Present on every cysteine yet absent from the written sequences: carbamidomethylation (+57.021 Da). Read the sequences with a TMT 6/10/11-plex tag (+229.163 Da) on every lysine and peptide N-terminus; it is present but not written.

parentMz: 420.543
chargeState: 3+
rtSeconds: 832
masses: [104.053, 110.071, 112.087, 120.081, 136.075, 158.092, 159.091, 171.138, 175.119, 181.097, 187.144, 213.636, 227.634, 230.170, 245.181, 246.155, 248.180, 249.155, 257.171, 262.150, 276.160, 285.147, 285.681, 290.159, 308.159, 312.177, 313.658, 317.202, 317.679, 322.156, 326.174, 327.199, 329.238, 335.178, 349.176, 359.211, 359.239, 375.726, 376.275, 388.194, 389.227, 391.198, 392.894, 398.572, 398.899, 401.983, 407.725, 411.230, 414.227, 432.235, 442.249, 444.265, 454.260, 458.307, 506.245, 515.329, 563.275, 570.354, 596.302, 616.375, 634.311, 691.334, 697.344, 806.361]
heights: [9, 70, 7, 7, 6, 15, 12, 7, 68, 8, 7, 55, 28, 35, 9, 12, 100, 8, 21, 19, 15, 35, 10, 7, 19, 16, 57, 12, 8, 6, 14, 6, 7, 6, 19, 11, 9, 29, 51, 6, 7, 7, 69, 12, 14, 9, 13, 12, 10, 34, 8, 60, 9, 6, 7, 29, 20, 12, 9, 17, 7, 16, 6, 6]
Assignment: SHN(deam)GAMWAR
Certainty: 0.99
Mods: deamidation on N3 | Bond coverage: 8 of 8 | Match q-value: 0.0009 | From protein: Rhodanese-like domain-containing protein (DQK91_13555, A0A6P1ZDV7) | Location: 139-147 | Organism: Oceanidesulfovibrio marinus | Residues whose order the peaks leave open: none
Peak annotations: y1 = 175.12, y2 = 246.16, y3 = 432.24, y4 = 563.28, y5 = 634.31, y6 = 691.33, y7 = 806.36, b1 = 317.20, b2 = 454.26, b2^2 = 227.63, b3^2 = 285.15, b4^2 = 313.66, b5 = 697.34, b5^2 = 349.18, y1-NH3 = 158.09, y3-H2O = 414.23, Imm-M = 104.05, Imm-H = 110.07, Imm-R-NH3 = 112.09, Imm-W = 159.09, intact tag = 230.17

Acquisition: Sample origin: Oceanidesulfovibrio marinus. Recorded for this sample: run type: fraction series; strain: CS1; material: cells. Proteolysis was carried out with trypsin. Spectra were acquired by HCD fragmentation; the instrument was Q Exactive Plus.